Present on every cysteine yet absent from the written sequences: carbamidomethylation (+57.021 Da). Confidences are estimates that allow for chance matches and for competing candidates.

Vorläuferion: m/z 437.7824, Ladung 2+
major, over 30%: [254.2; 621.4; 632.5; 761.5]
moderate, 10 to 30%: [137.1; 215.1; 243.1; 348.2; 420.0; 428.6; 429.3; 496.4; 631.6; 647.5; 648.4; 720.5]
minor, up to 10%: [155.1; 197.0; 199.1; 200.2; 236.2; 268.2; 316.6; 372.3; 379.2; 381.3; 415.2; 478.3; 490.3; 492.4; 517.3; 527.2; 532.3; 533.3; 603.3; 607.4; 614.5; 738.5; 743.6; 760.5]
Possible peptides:
1. IEK(+8)IEVK(+8) (0.99)
Formula: C27[13C]12H71N5[15N]4O12
Monoisotopic mass: 873.5506 Da
Mass error: -0.4 ppm
Bonds covered: 6 of 6
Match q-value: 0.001
Protein's organism: Staphylococcus aureus
Observed mass: 873.550 Da
Residues whose order the peaks leave open: none
Peak labels:
mz,ion
137.1,y1-H2O
155.1,y1
215.1,a2
236.2,y2-H2O
243.1,b2
254.2,y2
372.3,y6-H2O++
379.2,b3
381.3,y6++
478.3,y4-H2O
492.4,b4
496.4,y4
603.3,b5-H2O
614.5,y5-H2O
621.4,b5
632.5,y5
720.5,b6
743.6,y6-H2O
761.5,y6

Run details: Sample from Staphylococcus aureus subsp. aureus str. Newman. Conditions of this sample: strain: Newman; material: cells; medium: chemically defined medium without methionine; treatment: methionine addition after methionine deprivation; dose: 10 mM methionine. For digestion, trypsin was used. Expect fragment mass errors of up to 0.5 m/z.